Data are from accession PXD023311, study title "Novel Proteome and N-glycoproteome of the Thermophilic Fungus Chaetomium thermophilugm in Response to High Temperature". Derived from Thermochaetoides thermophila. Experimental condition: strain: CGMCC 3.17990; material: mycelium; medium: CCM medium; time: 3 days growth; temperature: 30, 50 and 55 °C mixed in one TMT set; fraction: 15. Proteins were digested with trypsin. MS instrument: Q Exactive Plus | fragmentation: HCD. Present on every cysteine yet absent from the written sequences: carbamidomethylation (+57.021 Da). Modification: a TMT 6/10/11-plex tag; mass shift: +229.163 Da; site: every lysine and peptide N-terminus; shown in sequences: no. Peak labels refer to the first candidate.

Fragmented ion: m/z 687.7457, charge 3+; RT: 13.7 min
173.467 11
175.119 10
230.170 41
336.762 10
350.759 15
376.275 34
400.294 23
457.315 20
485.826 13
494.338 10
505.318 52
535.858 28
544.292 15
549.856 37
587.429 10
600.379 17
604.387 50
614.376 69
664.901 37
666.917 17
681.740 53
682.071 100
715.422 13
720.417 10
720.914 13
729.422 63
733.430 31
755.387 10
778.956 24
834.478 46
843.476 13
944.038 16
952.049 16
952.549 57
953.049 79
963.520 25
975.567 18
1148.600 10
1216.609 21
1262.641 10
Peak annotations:
ion	m/z
y1	376.275
y2	505.318
y3	604.387
y4	733.430
y5	834.478
y6	963.520
y8	1148.600
y9	1262.641
b1	587.429
b2²⁺	350.759
b3²⁺	400.294
b4²⁺	457.315
b5²⁺	485.826
b6²⁺	549.856
b7²⁺	614.376
b8²⁺	664.901
b9²⁺	729.422
b10²⁺	778.956
b11²⁺	843.476
y4-H2O	715.422
b9-H2O²⁺	720.417
b9-NH3²⁺	720.914
parent-H2O³⁺	681.740
parent-NH3³⁺	682.071
intact tag	230.170
Proposed peptide: KIVNGQETEVEK
How sure: 99%
Alternatives: n/a
Modifications: only the fixed ones
Precursor error: +3.2 ppm
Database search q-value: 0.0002
From protein: AMP-dependent synthetase/ligase domain-containing protein (CTHT_0030170, G0S3P9)
Taxon: Chaetomium thermophilum
Measured neutral mass: 2060.215 Da
Stretches of unproven order: none